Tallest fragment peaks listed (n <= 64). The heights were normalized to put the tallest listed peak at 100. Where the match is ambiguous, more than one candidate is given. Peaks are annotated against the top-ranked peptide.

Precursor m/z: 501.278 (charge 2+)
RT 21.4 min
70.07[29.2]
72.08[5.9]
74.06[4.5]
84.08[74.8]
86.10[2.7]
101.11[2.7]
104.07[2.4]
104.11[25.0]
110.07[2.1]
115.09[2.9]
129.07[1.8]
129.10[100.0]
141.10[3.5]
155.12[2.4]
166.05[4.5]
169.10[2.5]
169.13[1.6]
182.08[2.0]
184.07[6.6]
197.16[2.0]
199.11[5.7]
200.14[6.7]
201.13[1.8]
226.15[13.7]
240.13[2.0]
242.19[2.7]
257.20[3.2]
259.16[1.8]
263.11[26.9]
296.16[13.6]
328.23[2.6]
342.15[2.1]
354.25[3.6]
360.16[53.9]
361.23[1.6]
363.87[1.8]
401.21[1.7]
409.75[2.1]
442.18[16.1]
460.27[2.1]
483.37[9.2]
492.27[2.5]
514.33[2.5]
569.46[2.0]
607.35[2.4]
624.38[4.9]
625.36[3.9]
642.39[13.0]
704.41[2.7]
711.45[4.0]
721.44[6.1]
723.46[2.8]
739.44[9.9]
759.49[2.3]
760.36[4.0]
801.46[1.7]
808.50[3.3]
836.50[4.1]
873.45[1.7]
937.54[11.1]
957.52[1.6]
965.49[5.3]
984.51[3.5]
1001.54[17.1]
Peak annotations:
70.07,P immonium
74.06,T immonium
84.08,K-NH3 immonium
86.10,L/I immonium
101.11,a1
166.05,y1
199.11,y2-CH4SO
242.19,b2
263.11,y2
296.16,y3-CH4SO
342.15,y3-H2O
360.16,y3
401.21,internal KNGT
409.75,b8-H2O++
492.27,p-H2O++
624.38,b6-H2O
625.36,b6-NH3
642.39,b6
711.45,a7
721.44,b7-H2O
739.44,b7
760.36,y7
808.50,a8
836.50,b8
873.45,y8
1001.54,p
Peptide matches:
- KIKNGTPPM[Oxidation] 99%
PTMs: oxidation on M9
Chemical formula: C43H76N12O13S
Matched intensity: 53%
Bond coverage: 5 of 8
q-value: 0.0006
Organism: Homo sapiens
Precursor neutral mass: 1000.541 Da
Order taken from the database: K3-T6

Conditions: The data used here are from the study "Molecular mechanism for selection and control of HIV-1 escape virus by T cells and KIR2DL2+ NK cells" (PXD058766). The study covers Homo sapiens and Human immunodeficiency virus 1. Conditions of this sample: strain: CD4.221-C*12:02; material: B lymphoblastoid cells; treatment: HIV-1 NL4-3 infection; genotype: virus wild type; time: 3 days post infection; extract: HLA class I peptides (W6/32 immunoprecipitation); fraction: odd fraction pool. The workflow contained no protease digestion step. The measurements were made on Q Exactive HF.